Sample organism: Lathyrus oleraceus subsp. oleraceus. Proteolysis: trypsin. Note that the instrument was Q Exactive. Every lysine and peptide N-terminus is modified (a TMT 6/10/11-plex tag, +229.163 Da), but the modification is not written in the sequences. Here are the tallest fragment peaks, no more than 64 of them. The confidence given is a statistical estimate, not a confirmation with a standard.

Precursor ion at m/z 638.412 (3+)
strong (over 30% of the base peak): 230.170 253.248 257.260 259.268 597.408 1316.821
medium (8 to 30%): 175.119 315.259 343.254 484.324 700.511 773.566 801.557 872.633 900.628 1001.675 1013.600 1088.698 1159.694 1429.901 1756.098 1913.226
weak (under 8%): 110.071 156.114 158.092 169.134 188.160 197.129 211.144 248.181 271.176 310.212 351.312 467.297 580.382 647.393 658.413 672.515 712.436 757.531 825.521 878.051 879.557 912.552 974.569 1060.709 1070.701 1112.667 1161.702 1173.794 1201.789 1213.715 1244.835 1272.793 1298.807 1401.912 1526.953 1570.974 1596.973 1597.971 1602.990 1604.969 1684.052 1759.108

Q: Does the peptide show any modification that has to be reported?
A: Negative.

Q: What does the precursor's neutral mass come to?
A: Neutral mass: 1912.214 Da; formula: (m/z − 1.00728) × 3.

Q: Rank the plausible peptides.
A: IKTVTSLDLPVLR, 0.99

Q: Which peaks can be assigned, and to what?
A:
ion	m/z
y1-NH3+	158.09
internal-PV-CO	169.13
y1+	175.12
internal-PV	197.13
internal-LP	211.14
tag ion	230.17
y2-NH3+	271.18
internal-LPV	310.21
a1+	315.26
b1+	343.25
y4-NH3+	467.30
y4+	484.32
y5-NH3+	580.38
y5+	597.41
a2+	672.52
b2+	700.51
y6+	712.44
a3+	773.57
b3+	801.56
y7+	825.52
a4+	872.63
b4+	900.63
y8+	912.55
b5+	1001.68
y9+	1013.60
a6+	1060.71
b6-H2O+	1070.70
b6+	1088.70
y10+	1112.67
a7+	1173.79
b7+	1201.79
y11+	1213.72
b8-H2O+	1298.81
b8+	1316.82
a9+	1401.91
b9+	1429.90
b10+	1526.95
y12+	1570.97
p+	1913.23

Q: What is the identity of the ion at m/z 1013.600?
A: m/z 1013.600, ion y9+, the last 9 residues (TSLDLPVLR), charge 1+.

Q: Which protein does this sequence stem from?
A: Legumin A2 (LEGA2, P15838, Pisum sativum), residues 366 to 378 (other genes whose proteins hold it: 5).

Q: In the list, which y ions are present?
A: y1, y4, y5, y6, y7, y8, y9, y10, y11 and y12.

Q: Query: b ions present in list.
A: b1, b2, b3, b4, b5, b6, b7, b8, b9 and b10.